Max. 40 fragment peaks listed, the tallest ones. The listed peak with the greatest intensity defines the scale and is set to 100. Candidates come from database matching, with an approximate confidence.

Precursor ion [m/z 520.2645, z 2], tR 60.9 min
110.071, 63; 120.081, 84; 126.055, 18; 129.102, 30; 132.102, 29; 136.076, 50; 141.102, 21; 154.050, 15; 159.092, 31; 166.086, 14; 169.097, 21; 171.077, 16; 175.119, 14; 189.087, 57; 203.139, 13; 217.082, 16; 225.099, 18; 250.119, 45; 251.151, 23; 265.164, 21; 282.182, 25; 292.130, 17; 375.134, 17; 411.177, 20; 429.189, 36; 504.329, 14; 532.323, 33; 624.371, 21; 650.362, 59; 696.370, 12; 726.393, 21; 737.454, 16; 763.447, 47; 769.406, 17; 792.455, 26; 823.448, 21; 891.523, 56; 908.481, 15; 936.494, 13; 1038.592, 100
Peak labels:
292.130: y2+
429.189: y3+
726.393: y6+
823.448: y7+
217.082: b2+
411.177: y3-H2O+
189.087: a2+
282.182: internal-PAL
532.323: internal-PALLH
110.071: Imm-H
159.092: Imm-W
Leading candidate: SEPALLHSW
Confidence: confident, 99%
PTMs: none
Chemical formula: C48H70N12O14
Calculated monoisotopic mass: 1038.5134 Da
Mass error: +1.0 ppm
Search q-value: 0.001
Organism: Homo sapiens
Order taken from the database: S1-E2, A4-L6, S8-W9

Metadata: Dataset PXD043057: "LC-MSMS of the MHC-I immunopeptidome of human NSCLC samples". Sample organism: Homo sapiens. The sample: material: lung tumor tissue; clinical group: non-small cell lung carcinoma; extract: MHC class I immunoprecipitation (W6/32), eluted peptides. Data were acquired on peptides that had not been treated with a protease. Acquisition instrument: orbitrap.